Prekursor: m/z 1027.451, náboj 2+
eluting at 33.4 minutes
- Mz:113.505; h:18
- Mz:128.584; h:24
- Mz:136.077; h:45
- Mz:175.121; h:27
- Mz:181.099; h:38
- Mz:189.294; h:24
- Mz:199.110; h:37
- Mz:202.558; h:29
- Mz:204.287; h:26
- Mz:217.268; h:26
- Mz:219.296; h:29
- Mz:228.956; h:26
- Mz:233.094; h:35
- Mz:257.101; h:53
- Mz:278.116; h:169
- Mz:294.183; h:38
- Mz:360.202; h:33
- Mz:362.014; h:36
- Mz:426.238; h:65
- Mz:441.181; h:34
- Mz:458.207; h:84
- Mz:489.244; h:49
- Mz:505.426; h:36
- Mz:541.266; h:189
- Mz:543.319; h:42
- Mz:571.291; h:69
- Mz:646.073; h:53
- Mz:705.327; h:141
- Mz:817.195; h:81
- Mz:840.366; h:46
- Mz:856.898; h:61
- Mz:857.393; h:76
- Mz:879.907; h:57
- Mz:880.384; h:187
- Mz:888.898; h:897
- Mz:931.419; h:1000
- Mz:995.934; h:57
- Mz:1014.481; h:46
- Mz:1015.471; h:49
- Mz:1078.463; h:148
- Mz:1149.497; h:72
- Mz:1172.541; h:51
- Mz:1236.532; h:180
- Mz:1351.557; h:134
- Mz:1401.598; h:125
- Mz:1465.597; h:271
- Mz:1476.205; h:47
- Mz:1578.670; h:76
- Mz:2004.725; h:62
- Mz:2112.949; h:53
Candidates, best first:
  YNPTLNDSAM[+15.9949]PESEENAR, 0.99
Mods: oxidation on M10
Calculated mass: 2052.8695 Da
Intensity explained: 80%
Protein: Mucin-15 (MUC15, Q8N387)
Order taken from the database: Y1-N2, P11-E12, S13-E14, N16-A17
Matched peaks: 175.12 = y1 +R | 360.20 = y3 +NA | 489.24 = y4 +E | 705.33 = y6 +SE | 931.42 = y8 +PE | 1078.46 = y9 +M[+15.9949] | 1149.50 = y10 +A | 1236.53 = y11 +S | 1351.56 = y12 +D | 1465.60 = y13 +N | 1578.67 = y14 +L | 840.37 = y15^2 +T | 888.90 = y16^2 +P | 278.12 = b2 +YN | 1401.60 = y13-CH4SO | 856.90 = y16-CH4SO^2 | 880.38 = y16-NH3^2 | 458.21 = b4-H2O | 571.29 = b5-H2O | 181.10 = int. PT-H2O | 199.11 = int. PT | 426.24 = int. NPTL | 541.27 = int. PTLND | 136.08 = Y immonium | 857.39 = y16-CH4SO^2 M+1

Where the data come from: In terms of species, the sample is from Homo sapiens. Fragmented using HCD.